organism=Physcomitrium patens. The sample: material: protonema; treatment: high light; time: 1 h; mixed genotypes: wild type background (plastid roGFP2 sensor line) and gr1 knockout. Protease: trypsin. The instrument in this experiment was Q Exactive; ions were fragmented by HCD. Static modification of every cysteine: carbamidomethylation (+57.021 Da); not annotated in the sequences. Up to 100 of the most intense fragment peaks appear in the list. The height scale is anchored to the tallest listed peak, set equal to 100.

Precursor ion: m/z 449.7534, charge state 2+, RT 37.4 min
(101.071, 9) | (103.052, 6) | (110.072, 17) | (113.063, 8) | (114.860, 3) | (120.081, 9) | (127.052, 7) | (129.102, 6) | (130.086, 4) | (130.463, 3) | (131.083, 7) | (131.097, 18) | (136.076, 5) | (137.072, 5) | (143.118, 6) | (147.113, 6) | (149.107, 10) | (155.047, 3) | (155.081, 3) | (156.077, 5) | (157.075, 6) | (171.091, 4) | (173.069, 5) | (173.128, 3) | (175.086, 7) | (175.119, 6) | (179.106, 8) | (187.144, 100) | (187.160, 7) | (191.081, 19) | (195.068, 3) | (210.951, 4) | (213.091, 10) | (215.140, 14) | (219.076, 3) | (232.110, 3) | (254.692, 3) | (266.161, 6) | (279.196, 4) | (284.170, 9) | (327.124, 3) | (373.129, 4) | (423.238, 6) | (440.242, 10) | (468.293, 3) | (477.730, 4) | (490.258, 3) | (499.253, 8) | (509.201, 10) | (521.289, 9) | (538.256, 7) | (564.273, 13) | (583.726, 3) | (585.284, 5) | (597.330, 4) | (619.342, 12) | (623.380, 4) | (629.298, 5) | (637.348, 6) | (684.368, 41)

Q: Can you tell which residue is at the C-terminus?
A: It is lysine (K).

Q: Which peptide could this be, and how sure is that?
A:
  TISEALHK, 0.98

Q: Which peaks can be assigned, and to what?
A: 147.11 [y1], 284.17 [y2], 468.29 [y4], 597.33 [y5], 684.37 [y6], 215.14 [b2], 129.10 [y1-H2O], 130.09 [y1-NH3], 266.16 [y2-H2O], 187.14 [a2], 110.07 [immonium H]

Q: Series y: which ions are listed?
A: y1, y2, y4, y5 and y6.

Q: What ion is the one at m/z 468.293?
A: m/z 468.293, ion y4, the last 4 residues (ALHK), charge 1+.